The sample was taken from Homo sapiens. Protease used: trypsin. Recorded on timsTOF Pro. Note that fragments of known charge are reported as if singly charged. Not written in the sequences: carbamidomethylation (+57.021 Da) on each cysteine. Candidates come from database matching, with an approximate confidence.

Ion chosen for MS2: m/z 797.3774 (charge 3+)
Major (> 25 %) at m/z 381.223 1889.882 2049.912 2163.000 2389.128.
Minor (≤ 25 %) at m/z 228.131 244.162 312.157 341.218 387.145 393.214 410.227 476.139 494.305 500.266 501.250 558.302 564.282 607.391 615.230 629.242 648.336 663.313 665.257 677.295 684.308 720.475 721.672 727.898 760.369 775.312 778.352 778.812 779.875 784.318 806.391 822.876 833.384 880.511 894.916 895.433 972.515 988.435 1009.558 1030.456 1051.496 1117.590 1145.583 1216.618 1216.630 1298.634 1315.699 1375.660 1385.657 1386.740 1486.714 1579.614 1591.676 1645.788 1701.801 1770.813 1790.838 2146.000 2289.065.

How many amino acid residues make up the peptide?
Residues: 21.

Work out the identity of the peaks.
244.162 = y2 +PK; 381.223 = y3 +H; 494.305 = y4 +I; 607.391 = y5 +L; 720.475 = y6 +L; 880.511 = y7 +C; 1009.558 = y8 +E; 1298.634 = y10 +CE; 1385.657 = y11 +S; 1486.714 = y12 +T; 822.876 = y14^2 +SA; 1701.801 = y15 +G; 894.916 = y16^2 +S; 1889.882 = y17 +T; 2049.912 = y18 +C; 2163.000 = y19 +I; 721.672 = y19^3; 228.131 = b2 +LN; 341.218 = b3 +I; 501.250 = b4 +C; 833.384 = b8; 1770.813 = y16-H2O; 2146.000 = y19-NH3; 988.435 = b10-NH3

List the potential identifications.
LNICTSGSATSCEECLLIHPK [0.99]